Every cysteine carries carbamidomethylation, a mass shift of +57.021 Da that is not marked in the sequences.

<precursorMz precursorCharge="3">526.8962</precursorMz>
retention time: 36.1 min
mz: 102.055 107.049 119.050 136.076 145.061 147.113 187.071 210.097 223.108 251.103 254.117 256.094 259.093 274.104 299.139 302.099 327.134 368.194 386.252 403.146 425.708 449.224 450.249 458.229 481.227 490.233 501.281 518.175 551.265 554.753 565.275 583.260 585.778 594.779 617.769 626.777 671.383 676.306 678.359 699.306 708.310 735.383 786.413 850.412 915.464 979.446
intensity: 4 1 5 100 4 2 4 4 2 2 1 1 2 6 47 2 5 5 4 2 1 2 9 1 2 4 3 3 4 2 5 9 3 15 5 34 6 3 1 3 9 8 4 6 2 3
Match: YYSGEEDGLDM(+15.99)RK - 0.99
PTMs: oxidation on M11 | Formula: C66H99N17O26S | Calculated monoisotopic mass: 1577.6668 Da | Error: -0.0 ppm | Explained intensity: 94% | Cleavages seen: 11 of 12
Peak annotations:
immonium E	102.06
immonium Y	136.08
internal-SG	145.06
y(1)	147.11
internal-GE	187.07
internal-YS-28	223.11
internal-YS	251.10
internal-SGE-18	256.09
internal-EE	259.09
internal-SGE	274.10
a(2)	299.14
internal-EDG	302.10
b(2)	327.13
y(6)(2+)	368.19
y(3)-64	386.25
internal-SGEE	403.15
y(7)(2+)	425.71
y(3)	450.25
y(8)-64(2+)	458.23
y(8)-18(2+)	481.23
y(8)(2+)	490.23
y(4)-64	501.28
y(10)-64(2+)	551.27
y(9)(2+)	554.75
y(4)	565.28
y(10)(2+)	583.26
y(11)-64(2+)	594.78
y(11)-18(2+)	617.77
y(11)(2+)	626.78
y(6)-64	671.38
y(12)-64(2+)	676.31
y(5)	678.36
y(12)-18(2+)	699.31
y(12)(2+)	708.31
y(6)	735.38
y(7)-64	786.41
y(7)	850.41
y(8)	979.45

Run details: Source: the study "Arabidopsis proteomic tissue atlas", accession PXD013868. The biological source of the sample is Arabidopsis thaliana. Recorded for this sample: strain: Columbia-0; genotype: wild type. The peptides result from digestion with trypsin. MS2 spectra: HCD, acquired on Q Exactive HF.